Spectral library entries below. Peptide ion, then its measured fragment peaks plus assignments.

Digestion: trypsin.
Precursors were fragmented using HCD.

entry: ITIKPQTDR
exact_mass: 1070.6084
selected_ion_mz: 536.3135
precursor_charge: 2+
data:
  129.103: 674
  142.123: 39
  169.134: 12
  175.120: 153  # y1
  187.145: 197  # a2
  197.129: 93  # b2-H2O
  215.140: 170  # b2
  226.120: 23  # int(PQ)
  242.187: 97  # int(IK)
  308.657: 57  # y5++
  310.214: 58  # b3-H2O
  364.191: 19  # y6-NH3++
  372.705: 178  # y6++
  391.195: 16  # y3
  429.246: 25  # y7++
  442.192: 17  # int(PQTD)
  479.771: 86  # y8++
  484.763: 11
  519.251: 27  # y4
  527.307: 19  # parent-H2O++
  570.290: 13
  598.294: 16  # y5-H2O
  599.283: 44  # y5-NH3
  616.307: 999  # y5
  726.386: 10  # y6-H2O
  727.380: 14  # y6-NH3
  744.402: 247  # y6
  840.460: 10  # y7-NH3
  857.486: 188  # y7
  958.534: 70  # y8
Certainty: 99%

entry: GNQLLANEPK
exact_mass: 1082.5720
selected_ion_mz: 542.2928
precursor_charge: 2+
data:
  110.072: 59
  115.087: 145
  127.051: 171
  129.103: 421  # y1-H2O
  130.087: 92  # y1-NH3
  136.077: 104
  143.082: 108
  144.078: 60  # a2
  147.114: 203  # y1
  155.046: 174  # b2-NH3
  172.072: 378  # b2
  175.121: 109
  185.166: 246
  186.089: 65  # int(AN)
  189.100: 166
  197.130: 88
  200.104: 178
  213.161: 95
  214.158: 101  # int(QL-CO)
  226.083: 256  # int(NE-H2O)
  226.156: 186  # y2-H2O
  226.463: 69
  227.177: 64  # int(LL)
  228.136: 59
  242.151: 59  # int(QL)
  243.110: 79  # int(NQ)
  244.096: 62  # int(NE)
  244.167: 999  # y2
  249.162: 54
  271.178: 80
  272.172: 61
  283.106: 365  # b3-NH3
  299.173: 124  # int(LAN)
  300.132: 422  # b3
  315.130: 59  # int(ANE)
  331.201: 65
  342.206: 59
  351.167: 343
  355.198: 272  # y3-H2O
  368.195: 134
  373.211: 64  # y3
  379.165: 58
  395.206: 122  # b4-H2O
  396.191: 102  # b4-NH3
  400.225: 54
  413.217: 69  # b4
  428.215: 125  # int(LANE)
  447.758: 152  # y8-H2O++
  487.253: 214  # y4
  510.233: 56
  558.291: 699  # y5
  602.353: 81
  628.324: 105
  652.340: 78
  671.374: 815  # y6
  717.381: 83
  741.404: 110
  784.462: 355  # y7
  788.421: 253
  803.402: 66
  804.409: 94
  870.447: 220
  895.497: 67  # y8-NH3
  944.508: 106
Certainty: 99%

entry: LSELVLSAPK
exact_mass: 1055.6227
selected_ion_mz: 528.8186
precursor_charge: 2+
data:
  110.072: 159
  120.081: 195
  129.103: 328  # y1-H2O
  130.066: 32
  130.087: 64  # y1-NH3
  131.119: 330
  136.076: 138
  143.119: 40
  147.114: 178  # y1
  157.098: 65
  157.134: 95
  159.093: 52
  171.114: 32
  173.129: 76  # a2
  175.120: 120
  183.114: 33  # b2-H2O
  185.130: 40
  187.108: 51
  187.145: 47
  197.129: 74
  199.181: 49
  201.124: 61  # b2
  204.136: 43
  208.099: 54
  214.155: 57
  215.139: 59
  217.138: 30
  225.124: 149
  226.156: 119  # y2-H2O
  227.104: 39
  231.098: 71
  242.151: 336
  244.167: 999  # y2
  272.126: 61
  277.120: 27
  300.158: 28
  312.157: 39  # b3-H2O
  317.221: 28
  326.173: 72
  344.184: 44
  359.195: 37
  371.196: 31
  459.209: 42
  472.277: 31  # y9++
  480.749: 35
  515.321: 37  # y5
  572.293: 63
  601.318: 39
  614.389: 47  # y6
  682.342: 51
  687.412: 50
  688.372: 43
  702.371: 115
  727.473: 29  # y7
  734.391: 44
  756.417: 48
  815.456: 207
  856.513: 39  # y8
  863.443: 49
  872.487: 28
  901.489: 42
  926.484: 38
  943.537: 60  # y9
  960.490: 60
Certainty: 95%

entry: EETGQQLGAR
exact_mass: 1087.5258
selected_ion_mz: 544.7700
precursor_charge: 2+
data:
  110.072: 595
  115.087: 69
  120.081: 71
  129.067: 76
  129.103: 999
  130.087: 220
  136.076: 120
  147.113: 487
  158.093: 84  # y1-NH3
  159.077: 95
  167.082: 64
  175.120: 345  # y1
  186.089: 82
  195.077: 101
  201.124: 73
  213.088: 134
  226.156: 187
  231.098: 293  # a2
  240.134: 142
  241.082: 182  # b2-H2O
  244.167: 821
  255.146: 97
  258.145: 82
  259.093: 147  # b2
  286.152: 60  # y3-NH3
  287.135: 127  # int(TGQ)
  302.632: 126
  303.179: 481  # y3
  304.163: 71
  315.205: 139
  324.118: 74
  327.146: 171
  342.130: 105  # b3-H2O
  344.173: 147
  348.172: 61
  351.159: 159
  374.138: 66
  381.141: 62
  398.167: 70
  410.696: 161
  416.262: 314  # y4
  455.206: 97
  473.218: 122
  495.190: 88
  500.257: 59
  527.303: 124
  528.296: 63
  546.775: 66
  569.331: 149
  604.257: 261
  633.330: 208
  655.364: 83
  670.385: 73
  672.383: 145  # y6
  712.379: 84  # y7-NH3
  729.403: 425  # y7
  734.380: 119
  769.451: 119
  820.385: 137
  830.452: 482  # y8
  833.446: 114
  848.379: 220
  898.492: 99
  962.492: 88
Certainty: 99%

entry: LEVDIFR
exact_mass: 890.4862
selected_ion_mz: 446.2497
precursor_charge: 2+
data:
  110.072: 183
  112.088: 33  # imm. R-NH3
  120.081: 507  # imm. F
  129.103: 131
  130.087: 126
  136.076: 180
  141.103: 33
  143.119: 29
  147.113: 144
  158.093: 91  # y1-NH3
  159.093: 54
  175.120: 381  # y1
  183.113: 68
  183.150: 46
  186.088: 105
  190.099: 34
  197.129: 62
  201.125: 98  # int(EV-CO)
  215.140: 804  # a2
  217.138: 66
  221.104: 90
  229.120: 41  # int(EV)
  233.166: 80  # int(IF-CO)
  234.145: 31
  243.135: 447  # b2
  245.132: 30
  249.098: 53
  258.146: 32
  260.199: 84
  261.161: 59  # int(IF)
  272.177: 30
  283.146: 41
  299.175: 61
  305.162: 174  # y2-NH3
  322.189: 128  # y2
  328.190: 40  # int(VDI)
  344.146: 35  # int(EVD)
  397.549: 73
  397.880: 38
  403.228: 32
  418.249: 40  # y3-NH3
  428.254: 32
  435.273: 545  # y3
  436.282: 103
  471.753: 62
  505.282: 42
  518.278: 39
  526.795: 66
  527.290: 93
  533.269: 52  # y4-NH3
  535.800: 32
  546.266: 60
  550.299: 444  # y4
  561.317: 101
  572.797: 45
  573.304: 55
  573.797: 52
  582.310: 38
  595.313: 29
  632.344: 37  # y5-NH3
  649.369: 999  # y5
  760.399: 114  # y6-H2O
  778.412: 486  # y6
  780.426: 50
Certainty: 99%